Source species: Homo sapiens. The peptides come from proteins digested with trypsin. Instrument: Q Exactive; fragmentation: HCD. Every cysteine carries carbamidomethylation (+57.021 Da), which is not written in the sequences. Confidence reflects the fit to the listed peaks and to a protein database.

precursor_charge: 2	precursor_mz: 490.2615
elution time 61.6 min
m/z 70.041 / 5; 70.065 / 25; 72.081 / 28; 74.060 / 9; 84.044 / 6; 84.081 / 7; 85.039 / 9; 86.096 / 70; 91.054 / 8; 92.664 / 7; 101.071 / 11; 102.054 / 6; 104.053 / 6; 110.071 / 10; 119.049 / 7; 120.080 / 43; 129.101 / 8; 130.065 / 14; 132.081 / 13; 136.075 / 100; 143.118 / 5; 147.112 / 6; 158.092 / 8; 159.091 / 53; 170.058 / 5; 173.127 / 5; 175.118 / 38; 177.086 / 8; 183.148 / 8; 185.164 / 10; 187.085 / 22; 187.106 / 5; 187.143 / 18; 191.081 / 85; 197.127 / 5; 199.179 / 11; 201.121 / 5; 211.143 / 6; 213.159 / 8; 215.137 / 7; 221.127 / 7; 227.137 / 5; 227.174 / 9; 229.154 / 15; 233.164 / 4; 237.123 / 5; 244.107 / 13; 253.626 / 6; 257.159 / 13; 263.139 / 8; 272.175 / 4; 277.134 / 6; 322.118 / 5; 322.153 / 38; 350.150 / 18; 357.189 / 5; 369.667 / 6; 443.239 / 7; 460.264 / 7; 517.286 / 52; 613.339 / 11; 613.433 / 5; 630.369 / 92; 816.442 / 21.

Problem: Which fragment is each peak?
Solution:
  175.118 y1 +R
  460.264 y3 +WV
  517.286 y4 +G
  630.369 y5 +I
  816.442 y6 +W
  350.150 b2 +YW
  158.092 y1-NH3
  257.159 y2-NH3
  443.239 y3-NH3
  613.339 y5-NH3
  322.153 a2
  244.107 int(GW)
  357.189 int(WIG)
  72.081 immonium V
  86.096 immonium L/I
  136.075 immonium Y
  159.091 immonium W

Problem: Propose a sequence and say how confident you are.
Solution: YWIGWVR [high, 99%]

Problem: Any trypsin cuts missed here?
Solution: Zero missed sites.

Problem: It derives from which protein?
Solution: Immunoglobulin heavy variable 5-51 (IGHV5-51, A0A0C4DH38), residues 51 to 57.

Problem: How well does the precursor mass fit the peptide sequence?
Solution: theoretical_mz=490.2611; error=+0.9 ppm.